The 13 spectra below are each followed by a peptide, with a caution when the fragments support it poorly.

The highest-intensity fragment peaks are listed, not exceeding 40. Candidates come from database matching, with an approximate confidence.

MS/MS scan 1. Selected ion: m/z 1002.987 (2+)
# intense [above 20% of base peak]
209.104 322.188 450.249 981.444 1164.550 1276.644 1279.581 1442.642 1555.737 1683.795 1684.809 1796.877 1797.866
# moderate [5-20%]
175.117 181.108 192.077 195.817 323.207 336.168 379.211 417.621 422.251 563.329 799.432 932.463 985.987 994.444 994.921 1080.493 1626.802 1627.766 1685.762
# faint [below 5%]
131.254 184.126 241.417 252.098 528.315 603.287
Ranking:
  AHLGALYDTMLEQNLC(+57.02)R [99%]
Mods: carbamidomethylation on C16
Monoisotopic mass: 2003.9557 Da
Matched intensity: 75%
Fragment ions:
b2: 209.104
y11: 1442.642
y14 M+1: 1684.809
y15 M+1: 1797.866
y9: 1164.550
y10: 1279.581
y14: 1683.795
y15: 1796.877
b3: 322.188
y12: 1555.737
b5: 450.249
b4: 379.211
b6: 563.329
a2: 181.108
a5: 422.251
y7: 932.463
y1: 175.117

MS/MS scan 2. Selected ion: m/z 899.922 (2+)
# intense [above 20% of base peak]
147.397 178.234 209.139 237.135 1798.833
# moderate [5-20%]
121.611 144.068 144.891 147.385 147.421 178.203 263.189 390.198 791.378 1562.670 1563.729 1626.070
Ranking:
  HVDTENQIAYTHAGDK [60%]
Fragment ions:
p: 1798.833
a2: 209.139
b2: 237.135
y4: 390.198
y7: 791.378

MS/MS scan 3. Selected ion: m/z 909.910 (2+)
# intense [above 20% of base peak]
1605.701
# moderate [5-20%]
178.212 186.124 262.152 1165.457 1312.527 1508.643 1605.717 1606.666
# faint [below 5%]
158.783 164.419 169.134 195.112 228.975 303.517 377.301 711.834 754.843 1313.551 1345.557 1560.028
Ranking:
  NVPPVFSINDEDDDSR [90%]
Mods: none
Monoisotopic mass: 1817.8068 Da
Matched intensity: 71%
Fragment ions:
y14: 1605.701
y2: 262.152
y11: 1312.527
y10: 1165.457
y13: 1508.643
a2: 186.124
PP internal: 195.112

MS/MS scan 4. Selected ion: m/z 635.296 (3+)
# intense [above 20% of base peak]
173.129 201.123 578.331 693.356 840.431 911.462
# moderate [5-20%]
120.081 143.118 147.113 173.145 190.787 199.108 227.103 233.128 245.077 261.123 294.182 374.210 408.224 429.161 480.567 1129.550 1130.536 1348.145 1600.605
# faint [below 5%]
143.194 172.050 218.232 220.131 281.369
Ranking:
  SIDETTQAM(+15.99)AFDGINFK [99%]
Mods: oxidation on M9
Monoisotopic mass: 1902.8669 Da
Matched intensity: 75%
Fragment ions:
a2: 173.129
y8: 911.462
y7: 840.431
y6: 693.356
y5: 578.331
b2: 201.123
immonium F: 120.081
y3: 408.224
DE internal: 245.077
y2: 294.182
y1: 147.113

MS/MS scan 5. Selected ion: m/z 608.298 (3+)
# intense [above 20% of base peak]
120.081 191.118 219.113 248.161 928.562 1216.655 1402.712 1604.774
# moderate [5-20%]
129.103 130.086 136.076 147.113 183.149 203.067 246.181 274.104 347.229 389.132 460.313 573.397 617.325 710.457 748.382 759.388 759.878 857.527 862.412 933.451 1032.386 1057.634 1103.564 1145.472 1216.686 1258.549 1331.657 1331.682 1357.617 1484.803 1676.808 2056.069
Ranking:
  FASDADC(+57.02)QAFHLLVTK [99%]
Mods: carbamidomethylation on C7
Monoisotopic mass: 1821.8720 Da
Matched intensity: 72%
Fragment ions:
immonium F: 120.081
a2: 191.118
y14: 1604.774
y8: 928.562
y2: 248.161
b2: 219.113
y12: 1402.712
y10: 1216.655
y7: 857.527
y6: 710.457
y11: 1331.682
y1: 147.113
y3: 347.229
y4: 460.313
y1-H2O: 129.103
SD internal: 203.067
y5: 573.397
ASD internal: 274.104
SDAD internal: 389.132
y1-NH3: 130.086

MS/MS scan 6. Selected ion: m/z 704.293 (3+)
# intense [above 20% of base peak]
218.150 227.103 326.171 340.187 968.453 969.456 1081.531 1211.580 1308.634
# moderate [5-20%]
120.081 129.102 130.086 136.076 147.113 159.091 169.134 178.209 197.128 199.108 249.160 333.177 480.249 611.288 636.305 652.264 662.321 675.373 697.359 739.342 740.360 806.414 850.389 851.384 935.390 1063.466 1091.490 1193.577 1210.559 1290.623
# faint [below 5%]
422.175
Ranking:
  EEC(+57.02)PAQWFAGPWTEC(+57.02)DK [90%]
Mods: carbamidomethylation on C3 and carbamidomethylation on C15
Monoisotopic mass: 2109.8561 Da
Matched intensity: 13%
Fragment ions:
y1: 147.113
immonium F: 120.081
y7: 935.390
y9: 1063.466
y1-H2O: 129.102
y5: 652.264
y1-NH3: 130.086
immonium W: 159.091
y3: 422.175

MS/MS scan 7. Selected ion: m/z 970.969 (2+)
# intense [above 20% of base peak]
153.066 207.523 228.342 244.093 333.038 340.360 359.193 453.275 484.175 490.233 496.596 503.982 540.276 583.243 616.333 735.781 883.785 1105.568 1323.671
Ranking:
  QDSSTVFAPILEYMPDK [90%]
Mods: none
Monoisotopic mass: 1939.9237 Da
Matched intensity: 57%
Fragment ions:
y3: 359.193
y11: 1323.671
y9: 1105.568
b2: 244.093
PILEY internal: 616.333
y4: 490.233
PILE internal: 453.275

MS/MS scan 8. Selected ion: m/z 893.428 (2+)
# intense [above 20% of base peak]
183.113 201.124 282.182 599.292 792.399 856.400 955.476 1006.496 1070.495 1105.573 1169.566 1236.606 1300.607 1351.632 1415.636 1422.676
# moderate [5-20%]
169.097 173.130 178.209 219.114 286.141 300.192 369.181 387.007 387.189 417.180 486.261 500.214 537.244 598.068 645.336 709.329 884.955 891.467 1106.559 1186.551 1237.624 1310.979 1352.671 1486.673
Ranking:
  VTVADMVDVFTAM(+15.99)GTGR [99%]
Mods: oxidation on M13
Monoisotopic mass: 1784.8437 Da
Matched intensity: 86%
Fragment ions:
y10: 1070.495
y10-CH4SO: 1006.496
y8: 856.400
y11: 1169.566
y8-CH4SO: 792.399
y13-CH4SO: 1351.632
y14-CH4SO: 1422.676
y11-CH4SO: 1105.573
b2: 201.124
b3-H2O: 282.182
y12-CH4SO: 1236.606
b2-H2O: 183.113
y9: 955.476
b6-H2O: 599.292
y12: 1300.607
y13: 1415.636
y9-CH4SO: 891.467
y7: 709.329
b5: 486.261
VAD internal: 286.141
a2: 173.130
TVAD internal: 387.189
VADM internal: 417.180
b3: 300.192
y14: 1486.673
y7-CH4SO: 645.336
y5: 537.244

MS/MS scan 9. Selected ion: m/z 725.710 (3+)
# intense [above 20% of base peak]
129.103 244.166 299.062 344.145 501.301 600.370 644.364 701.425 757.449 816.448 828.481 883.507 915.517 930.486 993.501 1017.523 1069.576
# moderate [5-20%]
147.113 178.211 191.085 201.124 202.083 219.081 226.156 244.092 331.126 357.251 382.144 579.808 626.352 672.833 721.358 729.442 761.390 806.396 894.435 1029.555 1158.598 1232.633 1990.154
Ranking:
  KLSEVSIASNESNDTVGSLPK [99%]
Mods: none
Monoisotopic mass: 2174.1067 Da
Matched intensity: 71%
Fragment ions:
y2: 244.166
y10: 1017.523
y5: 501.301
y9: 930.486
b7: 757.449
b8: 828.481
y6: 600.370
y8: 816.448
b6: 644.364
y1-H2O: 129.103
b9: 915.517
y7: 701.425
y3: 357.251
b6-H2O: 626.352
y1: 147.113
b10: 1029.555
NE internal: 244.092
y2-H2O: 226.156
SN internal: 202.083
b11: 1158.598
b11++: 579.808
SNE internal: 331.126
LS internal: 201.124

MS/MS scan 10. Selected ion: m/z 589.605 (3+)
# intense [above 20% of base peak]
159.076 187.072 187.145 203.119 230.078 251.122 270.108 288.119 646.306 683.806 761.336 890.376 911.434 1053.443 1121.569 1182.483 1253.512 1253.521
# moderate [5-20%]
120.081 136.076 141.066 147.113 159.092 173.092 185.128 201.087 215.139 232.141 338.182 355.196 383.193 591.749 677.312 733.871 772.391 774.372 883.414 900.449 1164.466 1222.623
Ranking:
  GETIIAEYEDGNHYR [99%]
Mods: none
Monoisotopic mass: 1765.7907 Da
Matched intensity: 63%
Fragment ions:
y8: 1053.443
y10: 1253.521
y7: 890.376
y6: 761.336
y9: 1182.483
y5: 646.306
y11++: 683.806
b2: 187.072
TI-CO internal: 187.145
b3-H2O: 270.108
b3: 288.119
a2: 159.076
immonium Y: 136.076
IA internal: 185.128
y9-H2O: 1164.466
AE-CO internal: 173.092
b4-H2O: 383.193
TI internal: 215.139
y2: 338.182
AE internal: 201.087
y9++: 591.749

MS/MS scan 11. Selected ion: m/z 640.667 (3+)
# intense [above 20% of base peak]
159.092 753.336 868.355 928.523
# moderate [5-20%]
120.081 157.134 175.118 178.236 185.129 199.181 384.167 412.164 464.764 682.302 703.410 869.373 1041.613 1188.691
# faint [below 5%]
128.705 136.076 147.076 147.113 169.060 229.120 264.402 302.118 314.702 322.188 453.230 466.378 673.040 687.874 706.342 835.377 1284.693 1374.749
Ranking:
  IAMTEADFLPQLESAKR [90%]
Mods: none
Monoisotopic mass: 1918.9822 Da
Matched intensity: 44%
Fragment ions:
y8: 928.523
y8++: 464.764
b2: 185.129
a2: 157.134
y1: 175.118
immonium F: 120.081
y6: 703.410
y9: 1041.613
y10: 1188.691
y12++: 687.874
y12: 1374.749

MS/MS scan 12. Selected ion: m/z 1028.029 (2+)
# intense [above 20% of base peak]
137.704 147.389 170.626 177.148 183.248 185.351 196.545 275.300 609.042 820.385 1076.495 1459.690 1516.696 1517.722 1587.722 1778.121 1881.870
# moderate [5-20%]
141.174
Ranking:
  AGLLLAGPQSAGAQPGPAC(+57.02)YR [90%]
Mods: carbamidomethylation on C19
Monoisotopic mass: 2054.0367 Da
Matched intensity: 51%
Fragment ions:
y7: 820.385
y14: 1459.690
y16: 1587.722
y15: 1516.696
y10: 1076.495

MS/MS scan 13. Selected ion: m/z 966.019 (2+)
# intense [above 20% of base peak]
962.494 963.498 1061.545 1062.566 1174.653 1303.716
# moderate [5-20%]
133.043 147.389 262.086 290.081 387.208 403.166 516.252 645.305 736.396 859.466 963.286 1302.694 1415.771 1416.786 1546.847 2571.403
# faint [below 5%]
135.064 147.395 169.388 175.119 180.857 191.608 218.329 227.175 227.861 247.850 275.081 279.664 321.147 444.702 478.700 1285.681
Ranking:
  LLC(+57.02)ELQLVPEFAETLR [99%]
Mods: carbamidomethylation on C3
Monoisotopic mass: 1930.0234 Da
Matched intensity: 50%
Fragment ions:
y8: 962.494
y10: 1174.653
y9: 1061.545
LC(+57.02)E internal: 403.166
y11: 1302.694
b4: 516.252
C(+57.02)E internal: 290.081
y6: 736.396
b3: 387.208
y12: 1415.771
immonium C(cam): 133.043
C(+57.02)E-CO internal: 262.086
y11-NH3: 1285.681
b2: 227.175
y1: 175.119

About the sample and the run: Organisms in this study: Spodoptera frugiperda and Trichoplusia ni. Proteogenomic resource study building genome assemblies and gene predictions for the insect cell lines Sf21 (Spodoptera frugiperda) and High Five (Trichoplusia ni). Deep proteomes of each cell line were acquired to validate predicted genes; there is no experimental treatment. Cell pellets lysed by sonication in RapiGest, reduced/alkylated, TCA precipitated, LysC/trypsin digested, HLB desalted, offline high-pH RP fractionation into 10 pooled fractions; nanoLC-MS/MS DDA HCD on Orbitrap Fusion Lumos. Digestion was done with trypsin. Note that fragments of known charge are reported as if singly charged.